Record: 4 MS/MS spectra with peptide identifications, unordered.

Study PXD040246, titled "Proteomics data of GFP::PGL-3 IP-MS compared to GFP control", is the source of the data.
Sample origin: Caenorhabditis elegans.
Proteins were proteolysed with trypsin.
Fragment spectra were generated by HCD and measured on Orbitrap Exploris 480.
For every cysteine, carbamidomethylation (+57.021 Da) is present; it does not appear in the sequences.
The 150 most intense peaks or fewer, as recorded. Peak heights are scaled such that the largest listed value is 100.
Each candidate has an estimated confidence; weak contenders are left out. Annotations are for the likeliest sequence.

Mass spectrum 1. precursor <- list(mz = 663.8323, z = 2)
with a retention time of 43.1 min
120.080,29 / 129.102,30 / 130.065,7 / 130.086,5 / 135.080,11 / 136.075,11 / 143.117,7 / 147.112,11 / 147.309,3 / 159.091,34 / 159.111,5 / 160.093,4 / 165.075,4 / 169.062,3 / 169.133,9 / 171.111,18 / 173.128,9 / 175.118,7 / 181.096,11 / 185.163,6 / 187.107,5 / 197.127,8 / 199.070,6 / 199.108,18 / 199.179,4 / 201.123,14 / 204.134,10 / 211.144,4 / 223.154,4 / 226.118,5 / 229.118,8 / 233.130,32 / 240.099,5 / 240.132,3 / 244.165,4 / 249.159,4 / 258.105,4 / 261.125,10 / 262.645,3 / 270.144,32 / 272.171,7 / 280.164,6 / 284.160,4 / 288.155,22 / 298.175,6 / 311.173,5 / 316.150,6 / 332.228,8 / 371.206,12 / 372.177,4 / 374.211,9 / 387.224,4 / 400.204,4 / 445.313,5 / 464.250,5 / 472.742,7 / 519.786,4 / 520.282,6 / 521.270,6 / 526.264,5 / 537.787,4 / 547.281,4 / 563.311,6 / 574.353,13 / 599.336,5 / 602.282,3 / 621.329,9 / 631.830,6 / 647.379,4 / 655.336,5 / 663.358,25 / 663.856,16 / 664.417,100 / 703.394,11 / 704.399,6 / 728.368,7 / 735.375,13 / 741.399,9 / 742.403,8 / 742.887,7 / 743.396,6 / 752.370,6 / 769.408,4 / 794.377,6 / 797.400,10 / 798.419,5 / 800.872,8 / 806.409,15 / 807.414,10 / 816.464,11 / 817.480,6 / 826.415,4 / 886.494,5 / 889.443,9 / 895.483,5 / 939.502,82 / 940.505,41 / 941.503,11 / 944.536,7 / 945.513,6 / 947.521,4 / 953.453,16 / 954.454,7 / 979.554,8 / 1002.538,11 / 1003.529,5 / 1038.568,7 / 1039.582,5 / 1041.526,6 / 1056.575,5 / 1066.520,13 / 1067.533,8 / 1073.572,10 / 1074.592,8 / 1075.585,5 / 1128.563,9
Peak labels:
immonium F	120.080
y1	175.118
b2-CH4SO	197.127
a2	233.130
b2	261.125
b3	374.211
precursor-CH4SO^2	631.830
y6	735.375
y7	806.409
y7 13C	807.414
y8-CH4SO	889.443
y8	953.453
y8 13C	954.454
y9	1066.520
Candidates:
1. M[Oxidation]ILM[Oxidation]AGDQLFR | confident, 98%
Elemental formula: C57H95N15O17S2
Protein match: Dipeptidyl Peptidase Four (IV) family (dpf-3, H2KZK7)
Organism: Caenorhabditis elegans
Measured neutral mass: 1325.650 Da
Order not fixed by the main ion series: M1-I2, G6-F10

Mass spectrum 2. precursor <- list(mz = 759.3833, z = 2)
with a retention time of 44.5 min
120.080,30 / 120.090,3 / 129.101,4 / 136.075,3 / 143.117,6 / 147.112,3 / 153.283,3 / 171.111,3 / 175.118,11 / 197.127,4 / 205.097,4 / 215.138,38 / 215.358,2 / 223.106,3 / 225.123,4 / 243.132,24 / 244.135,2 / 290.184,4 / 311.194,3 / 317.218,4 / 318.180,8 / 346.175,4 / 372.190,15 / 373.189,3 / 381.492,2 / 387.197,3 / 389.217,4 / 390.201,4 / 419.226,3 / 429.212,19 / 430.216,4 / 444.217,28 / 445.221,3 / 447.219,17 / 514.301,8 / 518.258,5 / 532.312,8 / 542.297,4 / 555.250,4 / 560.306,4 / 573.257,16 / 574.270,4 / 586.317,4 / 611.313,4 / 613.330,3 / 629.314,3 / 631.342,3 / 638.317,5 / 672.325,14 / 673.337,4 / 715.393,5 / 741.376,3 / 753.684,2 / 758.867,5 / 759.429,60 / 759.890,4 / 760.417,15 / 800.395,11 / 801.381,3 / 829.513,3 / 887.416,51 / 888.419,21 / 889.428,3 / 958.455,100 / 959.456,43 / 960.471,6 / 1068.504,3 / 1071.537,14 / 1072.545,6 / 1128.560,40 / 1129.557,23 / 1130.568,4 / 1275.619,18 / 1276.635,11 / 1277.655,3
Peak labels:
immonium F	120.080
internal GI-CO	143.117
internal GI	171.111
y1	175.118
internal FG	205.097
a2	215.138
b2-H2O	225.123
b2	243.132
b2 13C	244.135
internal LFG	318.180
b3-H2O	372.190
b3-H2O 13C	373.189
y3	387.197
internal FGIA	389.217
b3	390.201
a4	419.226
b4-H2O	429.212
b4-H2O 13C	430.216
y4	444.217
y4 13C	445.221
b4	447.219
a5	532.312
b5-H2O	542.297
y5-H2O	555.250
b5	560.306
y5	573.257
b6-H2O	613.330
y12-H2O^2	629.314
b6	631.342
y12^2	638.317
y6	672.325
y7	800.395
y8	887.416
y8 13C	888.419
y8 13C2	889.428
y9	958.455
y9 13C	959.456
y10	1071.537
y10 13C	1072.545
y11	1128.560
y11 13C	1129.557
y11 13C2	1130.568
y12	1275.619
Candidates:
1. ELFGIASQVEGPDR | confident, 99%
Elemental formula: C66H104N18O23
Protein match: Raf homolog serine/threonine-protein kinase (lin-45, Q07292)
Organism: Caenorhabditis elegans
Measured neutral mass: 1516.752 Da
Order not fixed by the main ion series: E1-L2, P12-D13

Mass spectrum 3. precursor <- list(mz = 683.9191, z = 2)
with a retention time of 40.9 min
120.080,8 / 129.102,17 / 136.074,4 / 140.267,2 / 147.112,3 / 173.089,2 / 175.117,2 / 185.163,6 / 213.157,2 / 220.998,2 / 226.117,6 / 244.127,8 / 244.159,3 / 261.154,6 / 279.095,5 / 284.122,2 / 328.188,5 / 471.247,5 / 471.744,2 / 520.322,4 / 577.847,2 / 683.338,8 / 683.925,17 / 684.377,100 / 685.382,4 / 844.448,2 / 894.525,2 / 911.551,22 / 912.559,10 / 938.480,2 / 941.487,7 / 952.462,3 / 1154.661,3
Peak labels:
y1-H2O	129.102
y1	147.112
a2	185.163
b2	213.157
y3-NH3	244.127
y3	261.154
b3	328.188
y10^2	520.322
y11^2	577.847
b8	894.525
y9	911.551
y9 13C	912.559
y11	1154.661
Candidates:
1. VLDKPVEILVGGK | confident, 99%
Elemental formula: C63H111N15O18
Protein match: RNA helicase (ddx-46, Q965K2)
Organism: Caenorhabditis elegans
Measured neutral mass: 1365.824 Da
Order not fixed by the main ion series: V1-L2, P5-I8, L9-V10

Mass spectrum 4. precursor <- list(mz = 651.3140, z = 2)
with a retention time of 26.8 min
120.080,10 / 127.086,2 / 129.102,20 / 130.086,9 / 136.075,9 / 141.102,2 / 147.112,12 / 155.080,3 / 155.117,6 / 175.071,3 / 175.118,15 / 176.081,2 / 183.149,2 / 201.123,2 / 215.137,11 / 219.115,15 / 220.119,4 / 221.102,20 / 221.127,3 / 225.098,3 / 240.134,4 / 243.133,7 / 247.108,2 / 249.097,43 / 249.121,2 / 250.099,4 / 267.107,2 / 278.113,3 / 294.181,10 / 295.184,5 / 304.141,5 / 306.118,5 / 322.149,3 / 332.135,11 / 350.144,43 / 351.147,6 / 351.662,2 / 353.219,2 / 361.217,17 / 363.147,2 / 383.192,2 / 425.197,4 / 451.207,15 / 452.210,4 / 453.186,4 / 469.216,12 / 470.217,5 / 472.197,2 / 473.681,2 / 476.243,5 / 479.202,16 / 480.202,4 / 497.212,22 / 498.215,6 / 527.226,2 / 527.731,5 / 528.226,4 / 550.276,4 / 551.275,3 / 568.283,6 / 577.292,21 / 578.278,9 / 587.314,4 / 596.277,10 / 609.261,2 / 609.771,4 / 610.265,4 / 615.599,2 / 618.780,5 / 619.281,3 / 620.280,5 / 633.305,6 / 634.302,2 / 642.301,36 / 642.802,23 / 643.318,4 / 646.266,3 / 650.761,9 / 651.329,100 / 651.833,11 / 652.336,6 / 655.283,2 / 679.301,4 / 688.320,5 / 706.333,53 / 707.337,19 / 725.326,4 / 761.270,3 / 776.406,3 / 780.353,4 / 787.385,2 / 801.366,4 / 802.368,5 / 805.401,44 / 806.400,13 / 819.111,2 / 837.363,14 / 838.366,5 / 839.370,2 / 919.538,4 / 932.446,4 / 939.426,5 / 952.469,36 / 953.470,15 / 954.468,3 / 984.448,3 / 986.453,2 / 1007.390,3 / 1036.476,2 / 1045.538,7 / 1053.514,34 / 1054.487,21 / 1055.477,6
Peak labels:
immonium F	120.080
y1	175.118
a2	221.102
internal TF-CO	221.127
b2	249.097
internal TF	249.121
b2 13C	250.099
a3	322.149
b3-H2O	332.135
b3	350.144
b3 13C	351.147
y3	361.217
a4	469.216
a4 13C	470.217
y4	476.243
b4-H2O	479.202
b4-H2O 13C	480.202
b4	497.212
b4 13C	498.215
a5	568.283
y5	577.292
b5	596.277
precursor-H2O^2	642.301
precursor-H2O^2 13C	642.802
y6-H2O	688.320
y6	706.333
y6 13C	707.337
b6	725.326
y7-H2O	787.385
y7	805.401
y7 13C	806.400
y8	952.469
y8 13C	953.470
y8 13C2	954.468
y9	1053.514
Candidates:
1. [Gln->pyro-Glu]-QHTFVETDSVR | fairly confident, 90%
Elemental formula: C56H84N16O20
Protein match: Probable coatomer subunit delta (copd-1, Q09236)
Organism: Caenorhabditis elegans
Measured neutral mass: 1300.613 Da
Order not fixed by the main ion series: Q1-H2, S9-V10